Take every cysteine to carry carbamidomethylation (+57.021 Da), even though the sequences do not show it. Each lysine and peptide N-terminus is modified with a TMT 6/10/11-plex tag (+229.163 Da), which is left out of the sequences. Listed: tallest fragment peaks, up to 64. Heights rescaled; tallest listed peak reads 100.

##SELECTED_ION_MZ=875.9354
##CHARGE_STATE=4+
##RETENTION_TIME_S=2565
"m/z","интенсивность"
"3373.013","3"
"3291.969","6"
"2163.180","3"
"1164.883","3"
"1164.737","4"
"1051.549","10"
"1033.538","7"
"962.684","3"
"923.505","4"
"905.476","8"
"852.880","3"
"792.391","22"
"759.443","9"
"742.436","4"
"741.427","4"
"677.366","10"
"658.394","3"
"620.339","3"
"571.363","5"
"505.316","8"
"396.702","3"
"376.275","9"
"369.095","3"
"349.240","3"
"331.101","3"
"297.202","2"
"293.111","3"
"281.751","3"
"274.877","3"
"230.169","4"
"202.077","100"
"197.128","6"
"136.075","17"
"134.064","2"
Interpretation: DLLSTYEYDGDNSPVIQGSALGALN[Deamidated]GDEK
Conf.: 90%
Molecular formula: C146[13C]8H240N34[15N]2O56; Calculated mass: 3499.7248 Da; Mass error: -3.5 ppm; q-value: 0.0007; Precursor neutral mass: 3499.712 Da; Order not shown by the fragments: D1-L3, Y6-E7, Y8-L21, G22-A23
Ion assignments: y1+ (376.275), y2+ (505.316), y3+ (620.339), y4+ (677.366), y5+ (792.391), y5++ (396.702), y6+ (905.476), y8+ (1033.538), b3+ (571.363), b4+ (658.394), b5+ (759.443), b7+ (1051.549), b5-H2O+ (741.427), int. PV (197.128), int. YE (293.111), immonium Y (136.075), intact tag (230.169)

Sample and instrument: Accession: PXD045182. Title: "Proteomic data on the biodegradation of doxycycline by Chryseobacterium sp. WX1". The sample was obtained from Chryseobacterium sp. P567. Experimental condition: strain: WX1; material: cells; time: 24 h; medium: doxycycline degradation medium. Protein cleavage by trypsin. MS instrument: Orbitrap Exploris 480 | fragmentation: HCD.